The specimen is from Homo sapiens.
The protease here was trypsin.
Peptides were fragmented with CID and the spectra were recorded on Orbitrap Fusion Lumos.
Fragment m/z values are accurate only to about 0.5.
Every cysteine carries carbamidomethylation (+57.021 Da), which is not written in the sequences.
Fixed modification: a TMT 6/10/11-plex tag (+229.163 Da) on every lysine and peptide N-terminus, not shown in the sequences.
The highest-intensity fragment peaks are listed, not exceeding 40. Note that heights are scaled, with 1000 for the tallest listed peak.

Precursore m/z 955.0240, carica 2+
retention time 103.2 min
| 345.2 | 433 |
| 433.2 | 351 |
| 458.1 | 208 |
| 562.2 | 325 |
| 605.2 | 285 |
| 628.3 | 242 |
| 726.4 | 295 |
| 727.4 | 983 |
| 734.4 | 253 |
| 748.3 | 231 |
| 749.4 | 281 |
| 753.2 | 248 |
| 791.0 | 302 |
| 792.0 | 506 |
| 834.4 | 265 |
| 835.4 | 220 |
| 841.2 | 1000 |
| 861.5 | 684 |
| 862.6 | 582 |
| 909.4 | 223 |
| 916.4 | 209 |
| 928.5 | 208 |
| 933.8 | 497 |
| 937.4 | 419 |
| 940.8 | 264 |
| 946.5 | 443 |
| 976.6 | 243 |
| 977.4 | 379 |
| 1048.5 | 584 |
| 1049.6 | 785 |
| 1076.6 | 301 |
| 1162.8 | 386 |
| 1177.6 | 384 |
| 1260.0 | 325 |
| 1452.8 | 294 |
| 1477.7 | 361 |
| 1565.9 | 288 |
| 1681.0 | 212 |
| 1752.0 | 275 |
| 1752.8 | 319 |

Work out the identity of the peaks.
| m/z | ion |
|---|---|
| 345.2 | b1 |
| 433.2 | y2 |
| 458.1 | b2 |
| 562.2 | y3 |
| 605.2 | b3 |
| 726.4 | y10++ |
| 748.3 | y4 |
| 834.4 | b5 |
| 861.5 | y5 |
| 916.4 | b6-NH3 |
| 976.6 | y6 |
| 1048.5 | b7 |

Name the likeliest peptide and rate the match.
DIFQTVDLWEGK 0.99

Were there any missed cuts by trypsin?
Missed cleavages: none.